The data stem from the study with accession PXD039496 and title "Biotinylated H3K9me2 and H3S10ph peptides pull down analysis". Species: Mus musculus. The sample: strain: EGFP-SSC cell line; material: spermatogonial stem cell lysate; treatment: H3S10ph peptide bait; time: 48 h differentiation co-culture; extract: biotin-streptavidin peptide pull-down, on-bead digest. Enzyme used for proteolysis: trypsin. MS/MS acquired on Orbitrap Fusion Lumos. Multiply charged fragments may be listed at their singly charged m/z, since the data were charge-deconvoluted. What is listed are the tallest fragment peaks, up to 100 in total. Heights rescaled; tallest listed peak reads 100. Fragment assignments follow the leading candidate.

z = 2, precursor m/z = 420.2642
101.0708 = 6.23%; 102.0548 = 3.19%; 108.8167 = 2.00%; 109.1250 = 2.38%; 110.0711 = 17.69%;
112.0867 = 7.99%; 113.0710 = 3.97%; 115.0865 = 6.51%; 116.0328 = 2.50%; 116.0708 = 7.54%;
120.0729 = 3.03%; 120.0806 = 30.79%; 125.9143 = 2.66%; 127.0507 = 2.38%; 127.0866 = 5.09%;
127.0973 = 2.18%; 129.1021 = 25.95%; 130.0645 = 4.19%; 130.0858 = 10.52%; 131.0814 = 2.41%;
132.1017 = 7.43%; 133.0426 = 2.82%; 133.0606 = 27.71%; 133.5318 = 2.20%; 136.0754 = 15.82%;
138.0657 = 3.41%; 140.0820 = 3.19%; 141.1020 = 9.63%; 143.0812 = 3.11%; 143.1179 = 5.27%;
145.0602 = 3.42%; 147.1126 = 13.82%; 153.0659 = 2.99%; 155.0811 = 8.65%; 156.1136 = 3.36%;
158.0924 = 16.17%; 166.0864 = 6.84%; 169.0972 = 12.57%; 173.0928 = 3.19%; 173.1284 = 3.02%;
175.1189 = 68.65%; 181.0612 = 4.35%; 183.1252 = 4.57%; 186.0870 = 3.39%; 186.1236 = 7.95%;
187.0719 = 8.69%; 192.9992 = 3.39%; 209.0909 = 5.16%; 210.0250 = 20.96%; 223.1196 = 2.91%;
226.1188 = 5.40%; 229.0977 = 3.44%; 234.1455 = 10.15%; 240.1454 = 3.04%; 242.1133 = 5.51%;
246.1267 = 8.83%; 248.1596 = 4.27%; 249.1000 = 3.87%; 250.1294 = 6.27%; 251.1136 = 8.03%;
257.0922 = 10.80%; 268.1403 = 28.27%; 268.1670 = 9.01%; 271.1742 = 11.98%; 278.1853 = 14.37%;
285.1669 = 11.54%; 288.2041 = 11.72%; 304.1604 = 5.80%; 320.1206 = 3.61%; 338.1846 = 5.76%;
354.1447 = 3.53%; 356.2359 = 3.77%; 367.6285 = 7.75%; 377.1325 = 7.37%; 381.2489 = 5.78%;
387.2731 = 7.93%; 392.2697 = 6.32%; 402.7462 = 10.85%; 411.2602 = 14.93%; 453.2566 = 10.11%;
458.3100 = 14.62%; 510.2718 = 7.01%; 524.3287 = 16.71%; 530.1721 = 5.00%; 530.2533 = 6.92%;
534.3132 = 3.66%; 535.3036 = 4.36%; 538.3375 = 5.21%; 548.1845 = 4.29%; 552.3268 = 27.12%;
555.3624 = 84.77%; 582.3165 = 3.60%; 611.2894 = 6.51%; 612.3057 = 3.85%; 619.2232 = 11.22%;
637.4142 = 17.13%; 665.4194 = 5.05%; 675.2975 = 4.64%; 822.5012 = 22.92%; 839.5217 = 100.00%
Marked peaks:
y1	175.1189
y2	288.2041
y3	387.2731
y4	458.3100
y5	555.3624
y5++	278.1853
y6++	356.2359
b2	285.1669
b4	453.2566
b5	552.3268
y1-NH3	158.0924
y2-NH3	271.1742
y5-NH3	538.3375
b2-NH3	268.1403
b5-H2O	534.3132
b5-NH3	535.3036
a1	101.0708
a5	524.3287
p-H2O++	411.2602
p	839.5217
PAV internal	268.1670
PAVI internal	381.2489
imm R-NH3	112.0867
Hits:
#1 QRPAVIR 99%
PTMs: none | Monoisotopic mass: 838.5137 Da | Precursor mass error: +0.2 ppm | Share of listed intensity explained: 47% | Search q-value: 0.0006 | Source protein: MKIAA0187 protein (Bms1, Q6ZQH0) | Position in protein: 1201-1207 | Observed mass: 838.514 Da